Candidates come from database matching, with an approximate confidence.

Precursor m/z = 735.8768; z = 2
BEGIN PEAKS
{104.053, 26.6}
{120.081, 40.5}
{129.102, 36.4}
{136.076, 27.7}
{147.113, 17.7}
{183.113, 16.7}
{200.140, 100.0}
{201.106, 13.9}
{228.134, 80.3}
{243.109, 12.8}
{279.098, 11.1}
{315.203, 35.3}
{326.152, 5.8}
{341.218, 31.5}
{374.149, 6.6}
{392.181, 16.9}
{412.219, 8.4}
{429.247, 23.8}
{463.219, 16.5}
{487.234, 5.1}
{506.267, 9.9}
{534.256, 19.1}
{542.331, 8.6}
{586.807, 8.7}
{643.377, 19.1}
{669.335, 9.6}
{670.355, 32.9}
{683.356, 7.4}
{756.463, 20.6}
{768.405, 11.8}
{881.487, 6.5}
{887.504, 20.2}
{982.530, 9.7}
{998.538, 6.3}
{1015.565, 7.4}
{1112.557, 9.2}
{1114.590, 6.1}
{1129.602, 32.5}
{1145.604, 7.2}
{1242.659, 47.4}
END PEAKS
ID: MPPYTIVYFPSR - confident
Chemical formula: C71H103N15O17S
Monoisotopic mass: 1469.7377 Da
Precursor error: +0.9 ppm
Organism: Mus musculus
Peak annotations: 104.053 immonium M, 120.081 immonium F, 136.076 immonium Y, 201.106 a2, 326.152 b3, 506.267 y4, 669.335 y5, 670.355 y11++, 768.405 y6, 881.487 y7, 982.530 y8, 1112.557 b9, 1145.604 y9, 1242.659 y10

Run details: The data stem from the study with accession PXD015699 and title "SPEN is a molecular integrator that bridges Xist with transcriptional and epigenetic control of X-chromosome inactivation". organism=Mus musculus. The sample: material: nuclear extract; extract: GFP-trap immunoprecipitate. Protease for the digest: trypsin. These are HCD spectra acquired on Q Exactive HF-X.